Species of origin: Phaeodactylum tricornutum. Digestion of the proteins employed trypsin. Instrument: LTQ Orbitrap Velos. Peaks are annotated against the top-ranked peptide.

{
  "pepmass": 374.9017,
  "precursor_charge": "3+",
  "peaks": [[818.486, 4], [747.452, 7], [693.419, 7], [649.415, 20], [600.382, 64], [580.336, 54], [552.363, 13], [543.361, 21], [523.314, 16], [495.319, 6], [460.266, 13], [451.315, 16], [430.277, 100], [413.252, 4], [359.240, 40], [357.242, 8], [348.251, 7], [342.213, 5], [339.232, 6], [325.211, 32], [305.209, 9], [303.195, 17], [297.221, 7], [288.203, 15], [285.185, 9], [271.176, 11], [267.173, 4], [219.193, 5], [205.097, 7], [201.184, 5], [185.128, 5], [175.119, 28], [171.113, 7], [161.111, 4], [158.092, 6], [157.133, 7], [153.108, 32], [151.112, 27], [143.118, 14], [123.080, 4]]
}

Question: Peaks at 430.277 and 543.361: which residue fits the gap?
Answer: The two peaks differ by 113.084; this matches leucine or isoleucine (L/I), residue mass 113.084.

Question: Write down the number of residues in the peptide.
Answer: The peptide has 8 residues.

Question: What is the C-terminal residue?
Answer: It is arginine (R).

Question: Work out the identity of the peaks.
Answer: {"175.12": "y1+", "288.20": "y2+", "359.24": "y3+", "430.28": "y4+", "543.36": "y5+", "600.38": "y6+", "747.45": "y7+", "523.31": "b2+", "580.34": "b3+", "693.42": "b4+", "158.09": "y1-NH3+", "271.18": "y2-NH3+", "342.21": "y3-NH3+", "413.25": "y4-NH3+", "348.25": "a1+", "495.32": "a2+", "143.12": "int GL-CO", "157.13": "int LA-CO", "171.11": "int GL", "185.13": "int LA", "205.10": "int FG"}

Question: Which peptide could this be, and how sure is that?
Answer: (itraq8)-AFGLAAIR
Match probability: 99%
Other contenders: -